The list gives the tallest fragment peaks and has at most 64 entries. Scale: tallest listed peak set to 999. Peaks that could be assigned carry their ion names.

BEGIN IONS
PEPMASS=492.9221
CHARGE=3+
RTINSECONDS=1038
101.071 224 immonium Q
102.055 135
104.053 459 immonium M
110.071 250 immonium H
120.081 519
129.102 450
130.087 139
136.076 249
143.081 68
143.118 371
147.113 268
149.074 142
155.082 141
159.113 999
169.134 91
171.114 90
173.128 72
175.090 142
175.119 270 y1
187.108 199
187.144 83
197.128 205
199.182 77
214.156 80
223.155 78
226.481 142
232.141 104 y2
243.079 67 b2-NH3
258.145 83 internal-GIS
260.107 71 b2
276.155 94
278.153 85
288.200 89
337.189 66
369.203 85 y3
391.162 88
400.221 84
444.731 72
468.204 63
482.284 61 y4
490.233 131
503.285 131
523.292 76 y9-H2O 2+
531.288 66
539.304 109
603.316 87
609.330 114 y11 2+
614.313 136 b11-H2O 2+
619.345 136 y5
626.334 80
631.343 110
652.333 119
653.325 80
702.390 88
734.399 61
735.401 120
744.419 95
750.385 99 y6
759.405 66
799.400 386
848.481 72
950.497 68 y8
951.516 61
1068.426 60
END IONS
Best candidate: MQPGISLMHLHGR
How sure: secure
Not ruled out: -
Modifications: none | Precursor error: -3.0 ppm | Matched intensity: 24% | Cleavages seen: 8 of 12 | From protein: ATP-dependent RNA helicase HCA4 (HCA4, P20448) | Residues: 314-326 | Order not fixed by the main ion series: M1-Q2, P3-I5, S6-L7

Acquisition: The sample originates from Saccharomyces cerevisiae. Conditions of this sample: strain: W303 background; material: cell extract immunoprecipitate; time: mid S-phase; extract: IgG immunoprecipitation, gel lane cut into 40 slices. Enzymatic digestion was performed using trypsin. The peptides were measured on Orbitrap Exploris 480.